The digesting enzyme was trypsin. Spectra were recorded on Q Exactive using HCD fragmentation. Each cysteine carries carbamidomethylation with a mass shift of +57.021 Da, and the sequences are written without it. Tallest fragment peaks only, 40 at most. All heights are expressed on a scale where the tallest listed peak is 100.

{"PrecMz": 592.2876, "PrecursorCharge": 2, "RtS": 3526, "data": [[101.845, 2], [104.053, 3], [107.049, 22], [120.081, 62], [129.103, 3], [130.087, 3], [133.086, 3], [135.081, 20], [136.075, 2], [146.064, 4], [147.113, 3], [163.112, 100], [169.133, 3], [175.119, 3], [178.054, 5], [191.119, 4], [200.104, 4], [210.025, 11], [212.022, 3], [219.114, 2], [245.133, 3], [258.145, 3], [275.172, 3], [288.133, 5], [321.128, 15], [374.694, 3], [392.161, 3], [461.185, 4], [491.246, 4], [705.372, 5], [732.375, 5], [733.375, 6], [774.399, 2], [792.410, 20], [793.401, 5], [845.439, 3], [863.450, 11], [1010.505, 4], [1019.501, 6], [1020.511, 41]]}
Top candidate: (ac)-MFASLTSEQK
P(correct): 99%
Next best: n/a
Elemental formula: C51H82N12O18S; Theoretical neutral mass: 1182.5591 Da; Mass error: +1.3 ppm; Share of listed intensity explained: 39%; Backbone bonds with an ion: 7 of 9; Observed mass: 1182.561 Da; Order not shown by the fragments: L5-T6, S7-E8
Peaks accounted for:
immonium M 104.053
immonium F 120.081
y1-18 129.103
y1-17 130.087
a1 146.064
y1 147.113
y2-17 258.145
y2 275.172
y5-17^2+ 288.133
b2 321.128
b3 392.161
b4-18 461.185
y4 491.246
y6 705.372
y7-18 774.399
y7 792.410
y8-18 845.439
y8 863.450
y9 1010.505